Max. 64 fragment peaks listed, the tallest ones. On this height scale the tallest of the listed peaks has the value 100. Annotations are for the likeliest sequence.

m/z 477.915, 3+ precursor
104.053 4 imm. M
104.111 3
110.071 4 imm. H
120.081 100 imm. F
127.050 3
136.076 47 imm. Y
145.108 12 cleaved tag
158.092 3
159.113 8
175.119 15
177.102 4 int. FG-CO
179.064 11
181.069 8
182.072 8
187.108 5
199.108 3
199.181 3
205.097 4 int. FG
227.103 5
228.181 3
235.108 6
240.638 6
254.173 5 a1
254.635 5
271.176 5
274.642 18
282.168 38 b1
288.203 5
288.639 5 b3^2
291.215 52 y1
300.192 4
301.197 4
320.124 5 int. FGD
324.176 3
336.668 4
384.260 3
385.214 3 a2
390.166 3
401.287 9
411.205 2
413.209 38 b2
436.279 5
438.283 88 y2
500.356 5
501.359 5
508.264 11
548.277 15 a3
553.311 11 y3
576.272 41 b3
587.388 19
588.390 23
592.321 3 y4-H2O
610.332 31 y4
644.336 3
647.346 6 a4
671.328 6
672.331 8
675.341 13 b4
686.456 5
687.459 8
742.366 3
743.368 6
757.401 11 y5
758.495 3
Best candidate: [iTRAQ4plex]-HMYVFGDFK[iTRAQ4plex]
Probability correct: 99%
Modified residues: an iTRAQ 4-plex tag on the N-terminus and an iTRAQ 4-plex tag on K9 | Monoisotopic mass: 1430.7260 Da | Cleavages seen: 8 of 8 | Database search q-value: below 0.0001 | From protein: Endoplasmic reticulum resident protein 44 (Erp44, Q9D1Q6) | Location: 328-336 | Organism: Mus musculus | Order not fixed by the main ion series: none

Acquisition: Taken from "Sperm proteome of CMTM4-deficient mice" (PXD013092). Source species: Mus musculus. Recorded for this sample: material: sperm; itraq mix: Cmtm4 knockout and wild type. The digestion used trypsin. For these measurements the instrument was Q Exactive.